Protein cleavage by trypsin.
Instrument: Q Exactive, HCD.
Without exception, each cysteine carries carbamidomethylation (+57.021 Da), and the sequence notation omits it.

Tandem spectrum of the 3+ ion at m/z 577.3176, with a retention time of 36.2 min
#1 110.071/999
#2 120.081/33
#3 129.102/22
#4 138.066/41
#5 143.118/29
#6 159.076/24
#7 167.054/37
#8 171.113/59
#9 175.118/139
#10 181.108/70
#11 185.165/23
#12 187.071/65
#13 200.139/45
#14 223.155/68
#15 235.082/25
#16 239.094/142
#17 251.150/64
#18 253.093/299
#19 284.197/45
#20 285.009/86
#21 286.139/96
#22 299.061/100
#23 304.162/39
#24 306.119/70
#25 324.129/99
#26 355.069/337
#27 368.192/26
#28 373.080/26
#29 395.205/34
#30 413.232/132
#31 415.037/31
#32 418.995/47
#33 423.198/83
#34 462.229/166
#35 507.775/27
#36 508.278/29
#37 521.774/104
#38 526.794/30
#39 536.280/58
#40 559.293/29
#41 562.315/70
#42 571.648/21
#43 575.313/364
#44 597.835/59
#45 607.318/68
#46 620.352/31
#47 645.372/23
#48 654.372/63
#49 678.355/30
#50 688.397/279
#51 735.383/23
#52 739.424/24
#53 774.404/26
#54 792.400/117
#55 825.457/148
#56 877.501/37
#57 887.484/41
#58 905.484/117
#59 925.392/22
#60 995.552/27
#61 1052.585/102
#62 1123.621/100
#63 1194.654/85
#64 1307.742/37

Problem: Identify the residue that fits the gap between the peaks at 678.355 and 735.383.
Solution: The peaks are 57.028 apart, matching glycine (G) with residue mass 57.021.

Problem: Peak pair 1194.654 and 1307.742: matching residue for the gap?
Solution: A residue mass of 113.084, that of leucine or isoleucine (L/I), matches the observed gap of 113.088.

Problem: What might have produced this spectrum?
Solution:
#1 HDAVLAAGGLHIIGTER [near certain, 99%]

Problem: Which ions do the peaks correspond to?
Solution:
ion	m/z
Imm-H	110.07
y5	575.31
b2	253.09
y6	688.40
y4	462.23
y7	825.46
y1	175.12
y7²⁺	413.23
b9	792.40
b10	905.48
b11²⁺	521.77
y10	1052.59
y11	1123.62
b3	324.13
DAV internal	286.14
y12	1194.65
b4	423.20
b3-H2O	306.12
y11²⁺	562.32
b6	607.32
LH-CO internal	223.16
DA internal	187.07
LH internal	251.15
y13²⁺	654.37
y12²⁺	597.84
AV internal	171.11
b5	536.28
AVL internal	284.20
y2	304.16
y13	1307.74
a4	395.21
b7	678.36
y10²⁺	526.79
AV-CO internal	143.12
y9	995.55
b8²⁺	368.19
b2-H2O	235.08
y15²⁺	739.42
GT internal	159.08
b8	735.38
y13-H2O²⁺	645.37

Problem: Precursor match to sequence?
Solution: The expected m/z is 577.3163, making the error +2.2 ppm.

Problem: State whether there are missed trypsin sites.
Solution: No missed sites.

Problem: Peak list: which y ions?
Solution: y1, y2, y4, y5, y6, y7, y9, y10, y11, y12, y13 and y15.

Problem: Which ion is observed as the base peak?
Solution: That peak, m/z 110.071, is Imm-H: the immonium ion of histidine.